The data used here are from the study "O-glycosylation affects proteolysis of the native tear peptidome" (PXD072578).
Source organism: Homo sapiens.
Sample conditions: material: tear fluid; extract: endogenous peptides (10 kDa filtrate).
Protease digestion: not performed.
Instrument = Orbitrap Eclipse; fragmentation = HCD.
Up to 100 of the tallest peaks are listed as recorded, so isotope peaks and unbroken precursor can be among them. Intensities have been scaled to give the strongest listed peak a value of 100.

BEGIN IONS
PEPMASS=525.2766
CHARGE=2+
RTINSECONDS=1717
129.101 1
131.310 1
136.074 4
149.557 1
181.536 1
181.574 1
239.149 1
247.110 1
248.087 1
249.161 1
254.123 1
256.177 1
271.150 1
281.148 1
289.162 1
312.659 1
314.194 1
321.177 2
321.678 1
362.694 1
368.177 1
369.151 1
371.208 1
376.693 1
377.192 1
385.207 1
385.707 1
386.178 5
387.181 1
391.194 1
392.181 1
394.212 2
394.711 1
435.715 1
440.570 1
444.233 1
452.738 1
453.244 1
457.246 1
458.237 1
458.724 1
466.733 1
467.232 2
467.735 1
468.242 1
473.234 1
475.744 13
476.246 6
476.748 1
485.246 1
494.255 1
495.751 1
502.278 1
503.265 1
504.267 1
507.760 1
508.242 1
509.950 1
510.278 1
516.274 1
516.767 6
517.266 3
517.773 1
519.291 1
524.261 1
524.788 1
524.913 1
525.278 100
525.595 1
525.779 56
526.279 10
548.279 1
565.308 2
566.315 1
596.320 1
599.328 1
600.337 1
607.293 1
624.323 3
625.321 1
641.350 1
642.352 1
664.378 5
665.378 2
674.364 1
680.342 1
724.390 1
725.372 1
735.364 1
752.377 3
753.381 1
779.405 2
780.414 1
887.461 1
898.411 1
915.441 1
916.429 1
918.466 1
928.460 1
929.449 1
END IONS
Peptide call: NRDVRQYV
Confidence: 99%
PTMs: none
Molecular formula: C44H72N16O14
Monoisotopic mass: 1048.5414 Da
Precursor error: -2.6 ppm
Intensity explained: 82%
Bond coverage: 6 of 7
Stretches of unproven order: N1-R2
Marked peaks: Y immonium (136.074); b2-NH3 (254.123); int VR (256.177); b2 (271.150); y2 (281.148); b5-NH3^2+ (312.659); b5^2+ (321.177); b5^2+ isotope (321.678); b3-NH3 (369.151); b6-NH3^2+ (376.693); b6-NH3^2+ isotope (377.192); b6^2+ (385.207); b6^2+ isotope (385.707); b3 (386.178); b3 isotope (387.181); y3-NH3 (392.181); b7^2+ (466.733); b4-H2O (467.232); b4 (485.246); p-H2O^2+ (516.274); p-NH3^2+ (516.767); p-NH3^2+ isotope (517.266); p^2+ (525.278); p^2+ isotope (525.779); p^2+ 2nd isotope (526.279); y4-NH3 (548.279); y4 (565.308); y4 isotope (566.315); b5-NH3 (624.323); b5-NH3 isotope (625.321); b5 (641.350); b5 isotope (642.352); y5 (664.378); y5 isotope (665.378); b6-NH3 (752.377); b6-NH3 isotope (753.381); y6 (779.405); y6 isotope (780.414); b7-NH3 (915.441); y7-NH3 (918.466)